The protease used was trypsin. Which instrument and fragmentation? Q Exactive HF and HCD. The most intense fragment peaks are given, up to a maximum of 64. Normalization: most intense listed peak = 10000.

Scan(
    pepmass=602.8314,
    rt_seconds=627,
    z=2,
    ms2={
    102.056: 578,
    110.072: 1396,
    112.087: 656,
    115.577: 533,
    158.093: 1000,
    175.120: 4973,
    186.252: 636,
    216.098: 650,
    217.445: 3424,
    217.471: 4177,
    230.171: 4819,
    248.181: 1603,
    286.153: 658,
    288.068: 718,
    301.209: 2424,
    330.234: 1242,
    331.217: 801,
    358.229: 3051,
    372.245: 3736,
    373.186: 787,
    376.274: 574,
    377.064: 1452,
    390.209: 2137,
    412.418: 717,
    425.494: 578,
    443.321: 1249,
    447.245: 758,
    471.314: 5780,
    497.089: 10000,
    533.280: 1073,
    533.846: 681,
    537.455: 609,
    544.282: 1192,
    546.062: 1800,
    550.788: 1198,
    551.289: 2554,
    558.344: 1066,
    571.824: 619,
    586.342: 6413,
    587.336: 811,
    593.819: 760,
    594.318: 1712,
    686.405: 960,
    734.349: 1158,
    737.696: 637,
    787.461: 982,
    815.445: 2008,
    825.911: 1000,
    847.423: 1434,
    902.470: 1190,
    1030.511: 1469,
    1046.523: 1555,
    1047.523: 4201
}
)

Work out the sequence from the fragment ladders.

Precursor (2+) at m/z 602.8314: neutral mass 1203.648 Da.

y ions read from the C-terminal end; the starting point is water plus a proton (19.018):
y1 175.120: +156.102 = R
y3 390.209: +215.089 = maybe N + T, or Q + S; order not shown
y(n) 734.349: +344.140 = a stretch of undetermined residues
y(n) 847.423: +113.074 = L/I
Last y ion to MH+: 357.23 = Q with the terminal +229.16

b ions, from the N-terminus, starting at a proton (1.007):
b1 358.229: +357.222 = Q with the terminal +229.16
b2 471.314: +113.085 = L/I
b3 558.344: +87.030 = S
b4 686.405: +128.061 = Q
b5 815.445: +129.040 = E
b6 902.470: +87.025 = S
Mass difference, last b ion to MH+ minus H2O: 284.17 = maybe Q + R; order not shown

From b 902.470, y 175.120 and the neutral mass: 128.07 = Q

We match the spectrum to [+229.1629]-QLSQESQR, calculated mass 1203.641 Da. The masses do not tell L from I, so that choice is not read from the ladders.

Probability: 0.99
Ions assigned:
imm(E)	102.056
imm(R-NH3)	112.087
y1-NH3	158.093
y1	175.120
tag ion	230.171
y2-NH3	286.153
a1	330.234
b1	358.229
y3-NH3	373.186
y3	390.209
a2	443.321
b2	471.314
b3	558.344
precursor-H2O^2	593.819
precursor-NH3^2	594.318
b4	686.405
y6	734.349
b5	815.445
y7	847.423
b6	902.470